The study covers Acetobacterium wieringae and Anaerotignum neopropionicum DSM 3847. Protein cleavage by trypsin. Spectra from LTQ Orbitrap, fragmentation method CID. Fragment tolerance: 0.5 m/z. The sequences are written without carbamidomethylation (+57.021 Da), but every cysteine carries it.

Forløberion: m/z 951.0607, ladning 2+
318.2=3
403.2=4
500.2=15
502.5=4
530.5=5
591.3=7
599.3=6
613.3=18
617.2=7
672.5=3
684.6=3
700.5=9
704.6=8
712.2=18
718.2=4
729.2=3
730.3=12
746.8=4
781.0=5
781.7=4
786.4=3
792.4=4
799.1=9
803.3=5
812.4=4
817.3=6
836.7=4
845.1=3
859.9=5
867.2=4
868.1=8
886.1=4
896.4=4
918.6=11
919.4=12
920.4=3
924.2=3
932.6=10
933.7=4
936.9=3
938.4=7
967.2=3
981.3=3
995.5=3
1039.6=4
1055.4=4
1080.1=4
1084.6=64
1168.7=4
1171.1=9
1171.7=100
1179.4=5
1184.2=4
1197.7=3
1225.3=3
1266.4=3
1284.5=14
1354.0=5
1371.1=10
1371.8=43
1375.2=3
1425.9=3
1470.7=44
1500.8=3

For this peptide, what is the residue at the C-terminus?
Lysine, K.

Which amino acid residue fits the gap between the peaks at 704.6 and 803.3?
Here the gap is 98.7, a match for valine (V) with its residue mass of 99.1.

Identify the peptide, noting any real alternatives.
LFGIVSISPAIVIDSEIK, good, 90%

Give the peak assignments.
[(318.2, "b3+"), (403.2, "a4+"), (591.3, "y5+"), (599.3, "b6-H2O+"), (617.2, "b6+"), (704.6, "y6+"), (712.2, "b7-H2O+"), (730.3, "b7+"), (786.4, "y7-NH3+"), (792.4, "y15++"), (803.3, "y7+"), (817.3, "b8+"), (896.4, "b9-H2O+"), (1084.6, "y10+"), (1171.7, "y11+"), (1197.7, "b12+"), (1284.5, "y12+"), (1371.8, "y13+"), (1425.9, "b14+"), (1470.7, "y14+")]

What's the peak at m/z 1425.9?
The ion b14+ accounts for m/z 1425.9: the first 14 residues (LFGIVSISPAIVID), charge 1+.

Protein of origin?
Probable tRNA sulfurtransferase (thiI, A0A5D0WHB7, Acetobacterium wieringae), residues 68 to 85.